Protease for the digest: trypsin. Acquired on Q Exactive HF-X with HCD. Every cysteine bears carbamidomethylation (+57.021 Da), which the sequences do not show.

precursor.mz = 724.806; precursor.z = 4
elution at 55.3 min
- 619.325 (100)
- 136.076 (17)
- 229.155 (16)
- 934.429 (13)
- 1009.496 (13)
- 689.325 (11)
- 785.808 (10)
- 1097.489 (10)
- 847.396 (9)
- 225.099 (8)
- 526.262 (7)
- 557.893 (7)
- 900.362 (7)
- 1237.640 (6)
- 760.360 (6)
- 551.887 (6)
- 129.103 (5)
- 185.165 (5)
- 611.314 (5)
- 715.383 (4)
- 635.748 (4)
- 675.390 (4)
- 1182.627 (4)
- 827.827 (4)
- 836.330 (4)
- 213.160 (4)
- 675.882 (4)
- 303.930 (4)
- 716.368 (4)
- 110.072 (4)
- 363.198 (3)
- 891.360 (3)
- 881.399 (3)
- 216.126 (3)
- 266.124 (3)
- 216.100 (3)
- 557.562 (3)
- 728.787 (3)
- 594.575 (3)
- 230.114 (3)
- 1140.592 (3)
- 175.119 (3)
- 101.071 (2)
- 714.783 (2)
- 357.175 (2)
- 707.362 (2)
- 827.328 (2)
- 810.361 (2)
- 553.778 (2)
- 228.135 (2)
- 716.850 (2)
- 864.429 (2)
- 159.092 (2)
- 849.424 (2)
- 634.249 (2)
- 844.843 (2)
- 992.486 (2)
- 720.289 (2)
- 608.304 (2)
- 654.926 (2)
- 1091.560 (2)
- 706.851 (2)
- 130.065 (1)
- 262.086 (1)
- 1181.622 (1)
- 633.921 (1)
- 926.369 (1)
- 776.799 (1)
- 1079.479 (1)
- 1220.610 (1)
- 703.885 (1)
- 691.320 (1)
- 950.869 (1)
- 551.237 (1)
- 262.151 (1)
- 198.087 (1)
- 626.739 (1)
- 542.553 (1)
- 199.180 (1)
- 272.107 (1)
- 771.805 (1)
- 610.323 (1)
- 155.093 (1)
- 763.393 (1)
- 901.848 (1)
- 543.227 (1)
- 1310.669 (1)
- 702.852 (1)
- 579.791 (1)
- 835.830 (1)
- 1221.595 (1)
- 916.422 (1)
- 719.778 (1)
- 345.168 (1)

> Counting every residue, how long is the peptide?
Residue count: 24.

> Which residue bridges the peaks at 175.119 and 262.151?
The step is 87.032; serine (S) has residue mass 87.032 and matches it.

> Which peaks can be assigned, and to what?
101.071	immonium Q
110.072	immonium H
136.076	immonium Y
159.092	immonium W
175.119	y1
225.099	b2
262.151	y2
345.168	y5(2+)
363.198	y3
526.262	y4
557.893	b14(3+)
626.739	b11-18(2+)
635.748	b11(2+)
654.926	b16(3+)
689.325	y5
719.778	b12-18(2+)
728.787	b12(2+)
760.360	y6
776.799	b13-18(2+)
785.808	b13(2+)
827.328	b14-18(2+)
827.827	b14-17(2+)
836.330	b14(2+)
847.396	y7
900.362	b15(2+)
916.422	y8-18
934.429	y8
1079.479	y9-18
1097.489	y9

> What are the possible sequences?
SHSDNDRPNCSWNTQYSSAYYTSR 0.99

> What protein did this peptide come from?
Isoform 3 of Serine/arginine-rich splicing factor 10 (Srsf10, Q9R0U0-3), residues 158 to 181.

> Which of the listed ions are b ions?
b2, b11, b12, b13, b14, b15 and b16.

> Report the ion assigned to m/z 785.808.
The signal at m/z 785.808 corresponds to b13(2+), namely the first 13 residues (SHSDNDRPNCSWN), charge 2+.

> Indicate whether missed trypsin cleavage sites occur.
None present.